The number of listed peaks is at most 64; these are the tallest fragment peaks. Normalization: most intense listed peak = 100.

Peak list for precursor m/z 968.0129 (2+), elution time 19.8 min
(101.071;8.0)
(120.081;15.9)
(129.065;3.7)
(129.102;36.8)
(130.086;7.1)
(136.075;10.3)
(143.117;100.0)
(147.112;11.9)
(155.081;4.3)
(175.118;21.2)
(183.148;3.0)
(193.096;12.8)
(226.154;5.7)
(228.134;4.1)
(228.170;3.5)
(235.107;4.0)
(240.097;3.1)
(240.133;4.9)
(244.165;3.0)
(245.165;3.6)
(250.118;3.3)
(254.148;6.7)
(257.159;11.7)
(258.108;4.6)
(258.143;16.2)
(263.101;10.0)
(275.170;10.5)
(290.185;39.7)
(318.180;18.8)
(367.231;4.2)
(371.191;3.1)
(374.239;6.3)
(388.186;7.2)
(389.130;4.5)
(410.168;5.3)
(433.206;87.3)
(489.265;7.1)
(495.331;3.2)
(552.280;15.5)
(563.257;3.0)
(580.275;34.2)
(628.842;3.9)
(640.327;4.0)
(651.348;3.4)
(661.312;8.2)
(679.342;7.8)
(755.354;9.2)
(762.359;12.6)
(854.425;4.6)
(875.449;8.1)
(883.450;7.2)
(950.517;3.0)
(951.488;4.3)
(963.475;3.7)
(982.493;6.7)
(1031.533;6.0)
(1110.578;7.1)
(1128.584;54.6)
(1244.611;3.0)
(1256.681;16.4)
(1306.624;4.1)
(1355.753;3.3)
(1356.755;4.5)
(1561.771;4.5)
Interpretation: [+57.0215]-IFDFVKPGVITGDDVQK (moderate)
Observed mass: 1934.011 Da
Assignments:
m/z 101.071: imm Q
m/z 120.081: imm F
m/z 129.102: y1-H2O
m/z 130.086: y1-NH3
m/z 143.117: a1
m/z 147.112: y1
m/z 155.081: internal PG
m/z 226.154: internal KP
m/z 228.134: internal VQ
m/z 228.170: internal VK
m/z 235.107: internal FD-CO
m/z 254.148: internal PGV
m/z 257.159: y2-H2O
m/z 258.143: y2-NH3
m/z 263.101: internal FD
m/z 275.170: y2
m/z 290.185: a2
m/z 318.180: b2
m/z 367.231: internal PGVI
m/z 374.239: y3
m/z 389.130: internal TGDD
m/z 410.168: internal FDF
m/z 433.206: b3
m/z 489.265: y4
m/z 552.280: a4
m/z 580.275: b4
m/z 628.842: y12^2
m/z 651.348: a5
m/z 661.312: y6
m/z 679.342: b5
m/z 762.359: y7
m/z 875.449: y8
m/z 1031.533: y10
m/z 1110.578: y11-H2O
m/z 1128.584: y11
m/z 1256.681: y12
m/z 1355.753: y13
m/z 1356.755: y13 13C
m/z 1561.771: b14

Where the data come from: Peptides were generated by digestion with trypsin. Tandem mass spectra were obtained on Q Exactive HF by means of HCD fragmentation.